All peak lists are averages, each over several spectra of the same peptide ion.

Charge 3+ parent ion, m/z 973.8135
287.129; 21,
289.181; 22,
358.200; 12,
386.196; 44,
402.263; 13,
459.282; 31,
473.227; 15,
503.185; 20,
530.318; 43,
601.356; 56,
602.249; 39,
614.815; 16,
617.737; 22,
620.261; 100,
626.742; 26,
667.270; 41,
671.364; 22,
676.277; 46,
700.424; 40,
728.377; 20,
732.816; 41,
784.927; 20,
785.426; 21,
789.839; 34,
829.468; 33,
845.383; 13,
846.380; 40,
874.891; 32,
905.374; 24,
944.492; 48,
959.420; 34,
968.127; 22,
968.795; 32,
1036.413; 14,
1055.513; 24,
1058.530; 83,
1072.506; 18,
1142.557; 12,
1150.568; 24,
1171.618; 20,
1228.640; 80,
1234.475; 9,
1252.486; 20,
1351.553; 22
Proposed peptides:
- SGAAVSM[+15.9949]PGMMDTVLNLGLNDEVAAGLAAK, favoured, 70%
- SGAAVSM[+15.9949]PGMMDTVLNLGLNDQ[+0.9840]VAAGLAAK, outside chance, 20%
Different peptides fit this precursor.
Peak annotations (top candidate): b4 (287.129); y3 (289.181); a5 (358.200); b5 (386.196); y4 (402.263); y5 (459.282); b6 (473.227); y6 (530.318); y7 (601.356); b7-H2O (602.249); y13 2+ (614.815); b7 (620.261); y14 2+ (671.364); y8 (700.424); y15 2+ (728.377); y16 2+ (784.927); y16 2+ isotope (785.426); y9 (829.468); b10 (905.374); y10 (944.492); prec-NH3 3+ (968.127); b11 (1036.413); y11 (1058.530); y23 2+ (1150.568); y12 (1171.618); y13 (1228.640); b13-H2O (1234.475); b13 (1252.486); b14 (1351.553)

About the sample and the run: This sample is of Zea mays origin. Tandem mass spectra were obtained by CID.